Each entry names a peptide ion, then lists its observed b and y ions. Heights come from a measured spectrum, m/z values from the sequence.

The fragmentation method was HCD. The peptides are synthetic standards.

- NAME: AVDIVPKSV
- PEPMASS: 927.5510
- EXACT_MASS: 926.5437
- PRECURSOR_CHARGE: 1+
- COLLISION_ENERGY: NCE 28
171.113 [1] <b_2>
286.140 [17] <b_3>
333.213 [3] <y_3>
399.224 [37] <b_4>
430.266 [100] <y_4>
498.292 [10] <b_5>
529.334 [10] <y_5>
642.419 [3] <y_6>
757.445 [2] <y_7>
810.472 [7] <b_8>

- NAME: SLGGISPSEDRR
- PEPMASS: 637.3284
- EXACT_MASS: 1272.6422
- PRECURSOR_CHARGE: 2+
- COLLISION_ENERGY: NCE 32
175.119 [34] <y_1>
201.123 [28] <b_2>
258.145 [12] <b_3>
315.166 [50] <b_4>
331.220 [100] <y_2>
380.191 [18] <y_6++>
423.707 [24] <y_7++>
428.250 [26] <b_5>
446.247 [8] <y_3>
480.249 [8] <y_8++>
508.760 [13] <y_9++>
515.282 [11] <b_6>
537.270 [53] <y_10++>
575.290 [3] <y_4>
593.812 [13] <y_11++>
662.322 [4] <y_5>
759.374 [18] <y_6>
828.410 [16] <b_9>
959.490 [5] <y_8>
1016.512 [3] <y_9>
1073.533 [11] <y_10>
1099.538 [9] <b_11>

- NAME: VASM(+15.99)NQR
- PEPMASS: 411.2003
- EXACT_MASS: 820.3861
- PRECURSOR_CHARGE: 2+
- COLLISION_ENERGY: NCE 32
171.113 [59] <b_2>
175.119 [93] <y_1>
282.632 [6] <y_4++>
303.178 [19] <y_2>
326.148 [22] <y_5++>
417.220 [50] <y_3>
564.256 [30] <y_4>
651.288 [100] <y_5>
722.325 [67] <y_6>

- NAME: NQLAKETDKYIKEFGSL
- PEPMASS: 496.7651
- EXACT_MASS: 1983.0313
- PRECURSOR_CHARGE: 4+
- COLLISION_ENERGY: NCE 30
132.102 [100] <y_1>
219.134 [39] <y_2>
243.109 [65] <b_2>
276.155 [5] <y_3>
356.193 [18] <b_3>
427.230 [6] <b_4>
519.943 [6] <y_13+++>
521.279 [6] <b_13+++>
542.805 [5] <y_9++>
543.622 [18] <y_14+++>
570.302 [5] <b_14+++>
581.317 [48] <y_15+++>
589.309 [6] <b_15+++>
618.320 [34] <b_16+++>
624.003 [9] <y_16+++>
650.843 [10] <y_11++>
652.846 [11] <b_11++>
680.361 [17] <y_6>
715.364 [13] <y_12++>
779.412 [9] <y_13++>
814.930 [11] <y_14++>
900.442 [6] <b_8>
956.509 [7] <y_8>

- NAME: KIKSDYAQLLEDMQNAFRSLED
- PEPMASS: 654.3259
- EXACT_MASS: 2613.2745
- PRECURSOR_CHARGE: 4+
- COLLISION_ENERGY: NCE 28
134.045 [59] <y_1>
242.186 [8] <b_2>
263.087 [16] <y_2>
370.281 [4] <b_3>
376.171 [3] <y_3>
403.724 [1] <b_7++>
430.575 [3] <b_11+++>
463.203 [3] <y_4>
467.753 [24] <b_8++>
468.917 [3] <b_12+++>
476.230 [3] <y_8++>
524.295 [45] <b_9++>
540.259 [3] <y_9++>
572.340 [9] <b_5>
580.837 [30] <b_10++>
593.298 [4] <b_15+++>
619.305 [17] <y_5>
645.359 [20] <b_11++>
702.872 [100] <b_12++>
718.033 [3] <b_18+++>
735.404 [5] <b_6>
747.044 [3] <b_19+++>
766.373 [76] <y_6>
768.392 [30] <b_13++>
806.441 [12] <b_7>
832.422 [16] <b_14++>
837.410 [32] <y_7>
889.443 [9] <b_15++>
924.962 [5] <b_16++>
934.499 [14] <b_8>
951.453 [45] <y_8>
1047.583 [11] <b_9>
1079.491 [7] <y_18++>
1160.667 [3] <b_10>

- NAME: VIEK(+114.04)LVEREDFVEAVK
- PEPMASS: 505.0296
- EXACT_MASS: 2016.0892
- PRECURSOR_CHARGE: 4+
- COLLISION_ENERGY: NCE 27
147.113 [39] <y_1>
159.113 [12] <y_3++>
213.160 [40] <b_2>
246.181 [8] <y_2>
292.674 [9] <b_4++>
317.218 [17] <y_3>
446.261 [60] <y_4>
545.329 [15] <y_5>
546.788 [10] <y_9++>
559.305 [18] <y_13+++>
584.340 [8] <b_4>
602.320 [55] <y_14+++>
611.309 [85] <y_10++>
640.014 [43] <y_15+++>
660.843 [100] <y_11++>
663.357 [30] <b_10++>
697.424 [8] <b_5>
717.385 [63] <y_12++>
736.891 [17] <b_11++>
786.425 [7] <b_12++>
838.454 [12] <y_13++>

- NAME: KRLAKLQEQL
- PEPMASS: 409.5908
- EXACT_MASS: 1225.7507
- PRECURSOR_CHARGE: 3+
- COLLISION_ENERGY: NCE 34
132.102 [100] <y_1>
235.166 [1] <b_4++>
260.160 [2] <y_2>
285.203 [9] <b_2>
299.213 [11] <b_5++>
355.755 [25] <b_6++>
398.287 [7] <b_3>
419.785 [59] <b_7++>
469.325 [30] <b_4>
484.306 [76] <b_8++>
548.335 [40] <b_9++>
549.835 [2] <y_9++>
597.419 [17] <b_5>
710.504 [9] <b_6>
838.562 [6] <b_7>
967.605 [2] <b_8>

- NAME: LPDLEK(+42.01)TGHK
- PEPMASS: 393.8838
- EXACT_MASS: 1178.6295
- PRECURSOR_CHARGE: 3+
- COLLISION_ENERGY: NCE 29
147.113 [50] <y_1>
211.144 [3] <b_2>
284.172 [14] <y_2>
306.677 [4] <y_5++>
326.171 [30] <b_3>
341.193 [25] <y_3>
427.740 [28] <y_7++>
439.255 [4] <b_4>
442.241 [44] <y_4>
485.254 [35] <y_8++>
533.780 [100] <y_9++>
612.346 [45] <y_5>
741.389 [51] <y_6>
854.473 [38] <y_7>
969.500 [50] <y_8>

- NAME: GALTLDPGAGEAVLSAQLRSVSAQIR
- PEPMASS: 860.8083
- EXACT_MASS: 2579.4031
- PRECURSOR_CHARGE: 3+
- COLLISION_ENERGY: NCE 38
129.066 [3] <b_2>
175.119 [20] <y_1>
242.150 [12] <b_3>
288.203 [2] <y_2>
343.198 [15] <b_4>
456.282 [1] <b_5>
487.299 [2] <y_4>
571.309 [1] <b_6>
574.331 [4] <y_5>
579.341 [1] <y_10++>
614.860 [2] <y_11++>
658.376 [3] <y_12++>
673.399 [2] <y_6>
714.918 [5] <y_13++>
760.431 [7] <y_7>
764.452 [4] <y_14++>
799.970 [12] <y_15++>
864.492 [2] <y_16++>
893.003 [13] <y_17++>
928.521 [7] <y_18++>
957.032 [12] <y_19++>
1005.558 [100] <y_20++>
1063.072 [4] <y_21++>
1119.614 [2] <y_22++>
1315.744 [1] <y_12>

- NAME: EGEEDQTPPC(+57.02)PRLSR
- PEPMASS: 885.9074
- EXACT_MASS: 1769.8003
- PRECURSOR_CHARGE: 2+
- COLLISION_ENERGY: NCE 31
175.119 [13] <y_1>
262.151 [4] <y_2>
316.114 [5] <b_3>
375.235 [4] <y_3>
491.766 [31] <y_8++>
542.290 [8] <y_9++>
560.183 [3] <b_5>
606.319 [100] <y_10++>
628.389 [3] <y_5>
663.833 [18] <y_11++>
728.354 [18] <y_12++>
789.290 [7] <b_7>
821.386 [29] <y_14++>
982.525 [15] <y_8>
1596.696 [3] <b_14>

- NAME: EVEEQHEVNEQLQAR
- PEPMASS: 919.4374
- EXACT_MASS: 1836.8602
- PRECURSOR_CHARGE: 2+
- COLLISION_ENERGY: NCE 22
374.215 [33] <y_3>
487.203 [21] <b_4>
487.299 [27] <y_4>
615.262 [21] <b_5>
615.357 [27] <y_5>
676.339 [33] <y_11++>
740.861 [58] <y_12++>
744.400 [24] <y_6>
752.321 [64] <b_6>
805.382 [94] <y_13++>
854.916 [52] <y_14++>
858.443 [100] <y_7>
881.364 [91] <b_7>
957.511 [79] <y_8>
980.432 [33] <b_8>
1086.554 [79] <y_9>
1223.613 [85] <y_10>

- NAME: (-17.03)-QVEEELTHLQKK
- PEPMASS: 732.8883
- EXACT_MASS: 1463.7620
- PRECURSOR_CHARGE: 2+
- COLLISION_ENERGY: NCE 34
147.113 [68] <y_1>
211.108 [65] <b_2>
275.208 [76] <y_2>
340.150 [100] <b_3>
377.732 [7] <y_6++>
403.266 [48] <y_3>
434.274 [13] <y_7++>
469.193 [68] <b_4>
498.795 [19] <y_8++>
516.350 [64] <y_4>
563.317 [27] <y_9++>
598.235 [47] <b_5>
627.838 [17] <y_10++>
653.409 [70] <y_5>
659.836 [2] <b_11++>
677.372 [3] <y_11++>
711.320 [12] <b_6>
754.457 [93] <y_6>
812.367 [17] <b_7>
867.541 [51] <y_7>
949.426 [22] <b_8>
996.584 [34] <y_8>
1062.510 [18] <b_9>
1125.626 [18] <y_9>
1190.569 [21] <b_10>
1254.669 [5] <y_10>
1318.664 [9] <b_11>

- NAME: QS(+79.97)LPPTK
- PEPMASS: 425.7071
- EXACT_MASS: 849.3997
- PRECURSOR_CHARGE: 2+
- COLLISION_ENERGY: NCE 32
147.113 [21] <y_1>
221.637 [8] <y_4++>
248.160 [11] <y_2>
296.064 [2] <b_2>
345.213 [39] <y_3>
409.148 [1] <b_3>
442.266 [100] <y_4>
555.350 [3] <y_5>